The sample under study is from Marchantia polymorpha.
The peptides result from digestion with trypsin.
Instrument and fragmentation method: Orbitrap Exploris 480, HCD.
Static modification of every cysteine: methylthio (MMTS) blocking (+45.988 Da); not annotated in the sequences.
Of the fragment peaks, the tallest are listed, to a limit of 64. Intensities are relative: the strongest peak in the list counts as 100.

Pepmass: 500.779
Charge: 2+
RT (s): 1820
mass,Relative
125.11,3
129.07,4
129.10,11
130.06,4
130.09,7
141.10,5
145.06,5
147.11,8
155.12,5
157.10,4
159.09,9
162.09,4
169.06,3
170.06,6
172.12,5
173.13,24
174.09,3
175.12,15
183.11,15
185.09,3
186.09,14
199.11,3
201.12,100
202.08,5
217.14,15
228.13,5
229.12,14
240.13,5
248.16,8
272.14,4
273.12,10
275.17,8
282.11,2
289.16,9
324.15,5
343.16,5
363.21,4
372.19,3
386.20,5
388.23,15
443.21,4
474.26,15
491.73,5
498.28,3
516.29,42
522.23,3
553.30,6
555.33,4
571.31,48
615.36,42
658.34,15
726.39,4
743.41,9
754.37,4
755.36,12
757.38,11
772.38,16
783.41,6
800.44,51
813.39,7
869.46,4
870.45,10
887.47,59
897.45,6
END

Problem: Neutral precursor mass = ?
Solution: 999.543 Da, from (m/z − 1.00728) × 2.

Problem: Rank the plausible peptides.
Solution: LSGQVQVNR (0.99)

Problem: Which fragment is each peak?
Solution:
- y1, 175.12
- y2, 289.16
- y3, 388.23
- y4, 516.29
- y5, 615.36
- y6, 743.41
- y7, 800.44
- y8, 887.47
- b2, 201.12
- b4, 386.20
- y2-NH3, 272.14
- y4-H2O, 498.28
- y6-NH3, 726.39
- y7-NH3, 783.41
- y8-H2O, 869.46
- b2-H2O, 183.11
- b3-H2O, 240.13
- a2, 173.13
- SG internal, 145.06
- GQ internal, 186.09
- QV internal, 228.13
- SGQ internal, 273.12
- SGQV internal, 372.19